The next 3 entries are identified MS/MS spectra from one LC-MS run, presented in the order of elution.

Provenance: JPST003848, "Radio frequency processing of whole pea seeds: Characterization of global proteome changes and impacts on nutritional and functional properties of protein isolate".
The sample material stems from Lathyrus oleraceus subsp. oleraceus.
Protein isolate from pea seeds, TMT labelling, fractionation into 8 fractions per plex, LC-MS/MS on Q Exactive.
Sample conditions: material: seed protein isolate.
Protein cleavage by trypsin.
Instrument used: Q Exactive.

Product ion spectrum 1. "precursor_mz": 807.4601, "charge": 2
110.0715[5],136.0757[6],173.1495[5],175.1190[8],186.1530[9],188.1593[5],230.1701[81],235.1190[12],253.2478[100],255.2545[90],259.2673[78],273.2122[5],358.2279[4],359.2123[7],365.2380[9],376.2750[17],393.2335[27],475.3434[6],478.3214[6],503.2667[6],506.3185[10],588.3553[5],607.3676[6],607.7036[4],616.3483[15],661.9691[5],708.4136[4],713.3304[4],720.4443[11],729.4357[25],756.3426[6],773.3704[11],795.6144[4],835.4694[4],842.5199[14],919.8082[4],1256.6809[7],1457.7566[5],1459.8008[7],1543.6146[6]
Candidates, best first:
- [+229.1629]-YITTADGSTVK[+229.1629] [95%]
Precursor error: -1.3 ppm | Backbone bonds with an ion: 8 of 10 | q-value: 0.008 | Order taken from the database: G7-T9
Matched peaks:
230.1701,tag ion
393.2335,b1
376.2750,y1
720.4443,y5
506.3185,b2
365.2380,a1
478.3214,a2
607.3676,b3
475.3434,y2
136.0757,imm Y
708.4136,b4
835.4694,y6

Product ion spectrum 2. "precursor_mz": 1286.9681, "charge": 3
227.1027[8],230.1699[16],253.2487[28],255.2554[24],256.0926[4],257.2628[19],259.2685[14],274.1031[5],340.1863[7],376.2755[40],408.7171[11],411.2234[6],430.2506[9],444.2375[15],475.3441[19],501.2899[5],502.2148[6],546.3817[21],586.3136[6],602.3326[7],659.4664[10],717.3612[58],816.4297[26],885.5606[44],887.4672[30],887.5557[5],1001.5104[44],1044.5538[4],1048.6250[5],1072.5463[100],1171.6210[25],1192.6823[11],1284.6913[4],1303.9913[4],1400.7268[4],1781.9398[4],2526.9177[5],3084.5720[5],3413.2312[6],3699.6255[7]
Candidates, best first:
- [+229.1629]-AEATDVANAVLDGTDC[+45.9877]VMLSGESAAGSYPELAVK[+229.1629] [90%]
Matched peaks:
1072.5463,b9
717.3612,b5
1001.5104,b8
885.5606,y6
376.2755,y1
887.4672,b7
816.4297,b6
1171.6210,b10
546.3817,y3
475.3441,y2
230.1699,tag ion
1192.6823,y9
659.4664,y4
430.2506,b2
227.1027,internal-PE
340.1863,internal-PEL
602.3326,b4
411.2234,internal-PELA
1048.6250,y7
501.2899,b3
274.1031,internal-DGT
1284.6913,b11
1044.5538,a9
256.0926,internal-DGT-H2O

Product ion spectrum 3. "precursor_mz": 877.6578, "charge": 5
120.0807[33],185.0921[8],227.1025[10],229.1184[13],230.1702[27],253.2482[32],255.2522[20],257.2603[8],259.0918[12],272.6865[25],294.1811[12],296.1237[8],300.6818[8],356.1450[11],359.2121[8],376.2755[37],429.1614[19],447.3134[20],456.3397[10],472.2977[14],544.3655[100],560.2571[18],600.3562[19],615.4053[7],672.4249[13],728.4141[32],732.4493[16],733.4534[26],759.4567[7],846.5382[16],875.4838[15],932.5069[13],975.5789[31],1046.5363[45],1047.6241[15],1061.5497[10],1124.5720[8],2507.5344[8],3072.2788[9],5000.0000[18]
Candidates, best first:
- [+229.1629]-EIQQFGNPPVFPEEVVEELESVAIVESVGDESGAPAK[+229.1629] [90%]
Precursor error: +2.5 ppm | Backbone bonds with an ion: 12 of 36 | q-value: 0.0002 | Order taken from the database: N7-E31
Matched peaks:
544.3655,y3
376.2755,y1
120.0807,imm F
728.4141,b4
230.1702,tag ion
272.6865,y3 2+
447.3134,y2
600.3562,b3
875.4838,b5
472.2977,b2
672.4249,y5
229.1184,internal-EV
932.5069,b6
294.1811,internal-PPV
259.0918,internal-EE
356.1450,internal-PEE
227.1025,internal-PE
359.2121,b1
615.4053,y4
759.4567,y6